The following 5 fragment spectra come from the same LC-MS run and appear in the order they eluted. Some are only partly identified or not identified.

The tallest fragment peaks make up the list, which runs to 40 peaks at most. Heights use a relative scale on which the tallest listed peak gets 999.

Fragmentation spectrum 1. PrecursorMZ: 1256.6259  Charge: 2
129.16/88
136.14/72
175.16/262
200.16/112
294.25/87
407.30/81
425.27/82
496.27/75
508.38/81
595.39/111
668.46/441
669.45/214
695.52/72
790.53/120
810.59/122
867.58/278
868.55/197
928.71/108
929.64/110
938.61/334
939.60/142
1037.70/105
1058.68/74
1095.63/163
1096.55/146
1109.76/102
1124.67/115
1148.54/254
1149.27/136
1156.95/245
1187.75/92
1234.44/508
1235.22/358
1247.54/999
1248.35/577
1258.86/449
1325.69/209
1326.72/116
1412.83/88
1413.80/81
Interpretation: AQPSASLGVGYRTQPMTAQAASYR picked at isotope +1 90%
Matched intensity: 33%
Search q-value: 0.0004
Order not fixed by the main ion series: A1-Q2, P3-G10, Y11-R12, T13-Q14, P15-M16, T17-A20, S22-Y23
Annotated peaks: p-H2O^2+ (1247.54) | y8 (867.58) | y1 (175.16) | y22^2+ (1156.95) | b10 (868.55) | y10 (1095.63) | b2 (200.16) | b12 (1187.75) | y3 (425.27) | y3-H2O (407.30) | y4 (496.27) | immonium Y (136.14)

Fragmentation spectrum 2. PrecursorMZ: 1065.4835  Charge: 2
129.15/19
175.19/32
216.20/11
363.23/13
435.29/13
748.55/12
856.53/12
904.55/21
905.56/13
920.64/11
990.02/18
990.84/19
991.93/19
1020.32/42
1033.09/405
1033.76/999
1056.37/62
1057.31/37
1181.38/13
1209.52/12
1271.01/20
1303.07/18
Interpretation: M[Oxidation]GLAMGGGGGASFDRAIEMER picked at isotope +1 35%; else MGLAM[Oxidation]GGGGGASFDRAIEMER picked at isotope +1 25%; else something unlisted 40%
Too few site-determining ions to place the modification firmly.
Annotated peaks (best match): y1 (175.19) | y7 (904.55) | y7 isotope (905.56) | y3 (435.29)

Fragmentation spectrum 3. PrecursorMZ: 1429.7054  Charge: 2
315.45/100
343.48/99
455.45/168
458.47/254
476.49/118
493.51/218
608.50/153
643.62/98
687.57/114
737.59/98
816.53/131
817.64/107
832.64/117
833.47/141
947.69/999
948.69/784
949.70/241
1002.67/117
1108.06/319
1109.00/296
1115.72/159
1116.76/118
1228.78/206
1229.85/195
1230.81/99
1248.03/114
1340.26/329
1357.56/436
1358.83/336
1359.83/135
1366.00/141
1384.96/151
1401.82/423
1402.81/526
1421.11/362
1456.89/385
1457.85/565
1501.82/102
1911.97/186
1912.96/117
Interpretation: ARDDTKEWLIEVPGNADPLEDQFAK picked at isotope +1 95%
Matched intensity: 44%
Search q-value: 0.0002
Order not fixed by the main ion series: A1-D3, T5-K6, E11-V12, P13-D17, P18-L19, Q22-K25
Annotated peaks: y8 (947.69) | y13 (1401.82) | b12 (1456.89) | b4 (458.47) | y4 (493.51) | b10 (1228.78) | b10 isotope (1229.85) | b9 (1115.72) | y5 (608.50) | y24-H2O^2+ (1384.96) | y7-NH3 (833.47) | b7 (816.53) | b9 isotope (1116.76) | y4-NH3 (476.49) | b8 (1002.67) | y7-H2O (832.64) | b6 (687.57) | a3 (315.45) | b3 (343.48) | y6 (737.59)

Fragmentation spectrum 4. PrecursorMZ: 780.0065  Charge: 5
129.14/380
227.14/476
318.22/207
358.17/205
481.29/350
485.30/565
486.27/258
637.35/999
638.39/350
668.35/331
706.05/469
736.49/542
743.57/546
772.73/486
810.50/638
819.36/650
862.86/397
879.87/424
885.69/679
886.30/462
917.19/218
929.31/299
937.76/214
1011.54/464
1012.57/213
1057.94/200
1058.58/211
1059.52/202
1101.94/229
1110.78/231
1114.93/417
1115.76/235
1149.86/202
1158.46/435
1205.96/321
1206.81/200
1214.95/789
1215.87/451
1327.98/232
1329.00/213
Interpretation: EAPPMEKPEVVKTHLRDMIILPEMVGSMVGVYNGK picked at isotope +1 90%
Matched intensity: 51%
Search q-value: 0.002
Order not fixed by the main ion series: E1-K12, T13-I19, P22-E23, G26-M28, G30-V31, N33-K35
Annotated peaks: y6 (637.35) | b21^2+ (1214.95) | b23^3+ (885.69) | b21^3+ (810.50) | y7 (736.49) | b20^3+ (772.73) | y10 (1011.54) | b20^2+ (1158.46) | y1-H2O (129.14) | y6 isotope (638.39) | y4 (481.29) | b12^2+ (668.35) | b24^3+ (929.31) | b23^2+ (1327.98) | y11 (1110.78) | b19^2+ (1101.94) | y10 isotope (1012.57) | y3 (318.22)

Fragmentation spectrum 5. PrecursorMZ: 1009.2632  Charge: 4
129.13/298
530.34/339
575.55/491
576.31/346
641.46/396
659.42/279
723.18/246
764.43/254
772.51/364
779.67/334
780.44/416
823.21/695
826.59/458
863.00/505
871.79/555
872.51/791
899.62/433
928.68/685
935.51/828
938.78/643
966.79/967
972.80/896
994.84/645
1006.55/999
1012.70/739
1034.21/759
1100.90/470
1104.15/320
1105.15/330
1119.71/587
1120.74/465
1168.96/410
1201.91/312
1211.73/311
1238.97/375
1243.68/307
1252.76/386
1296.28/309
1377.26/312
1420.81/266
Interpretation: TRQTWLLLHMYDSDKVPDEHFSTLLAYLEGLQGR picked at isotope +1 99%
Matched intensity: 41%
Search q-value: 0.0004
Order not fixed by the main ion series: T1-R2, Q3-L7, Y11-V16, P17-D18, E19-F21, S22-L24, G30-R34
Annotated peaks: y9 (1006.55) | y8 (935.51) | b8 (1012.70) | b16^2+ (994.84) | y10 (1119.71) | b9^2+ (575.55) | b18^2+ (1100.90) | y10 isotope (1120.74) | b7 (899.62) | b29^3+ (1168.96) | y7 (772.51) | y5 (530.34) | y24^2+ (1377.26) | b2^2+ (129.13) | y6 (659.42) | y13 (1420.81)

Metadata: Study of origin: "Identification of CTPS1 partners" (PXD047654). Sample source (organism): Homo sapiens. Conditions of this sample: strain: HEK293T; material: cells; extract: GFP-Trap immunoprecipitate, on-bead tryptic digest. The proteins underwent trypsin digestion. The measurements used Orbitrap Fusion as the mass spectrometer and HCD for fragmentation. Fragment masses are of low resolution, good to about 0.5 m/z.